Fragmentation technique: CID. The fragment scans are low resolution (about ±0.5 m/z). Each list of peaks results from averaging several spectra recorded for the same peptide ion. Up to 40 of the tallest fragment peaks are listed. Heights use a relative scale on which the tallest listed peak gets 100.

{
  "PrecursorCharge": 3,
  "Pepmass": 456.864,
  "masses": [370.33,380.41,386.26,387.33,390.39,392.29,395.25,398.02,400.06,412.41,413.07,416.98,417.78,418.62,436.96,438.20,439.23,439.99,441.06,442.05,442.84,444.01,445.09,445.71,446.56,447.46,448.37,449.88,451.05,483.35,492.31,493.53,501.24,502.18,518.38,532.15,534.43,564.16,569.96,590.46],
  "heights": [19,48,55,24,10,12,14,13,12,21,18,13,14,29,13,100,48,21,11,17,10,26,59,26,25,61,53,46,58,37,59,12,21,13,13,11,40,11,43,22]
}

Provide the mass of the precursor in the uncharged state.
1367.570 Da, calculated as (m/z − 1.00728) × 3.

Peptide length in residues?
It contains 12 residues.

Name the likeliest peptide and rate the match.
DDAHKGDEDPNR
Confidence: near certain, 99%
Close rivals: none

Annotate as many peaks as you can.
492.31 b9 2+, 451.05 precursor-H2O 3+, 386.26 y3, 569.96 y10 2+, 534.43 y9 2+, 501.24 y4, 370.33 b7 2+

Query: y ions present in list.
y3, y4, y9 and y10.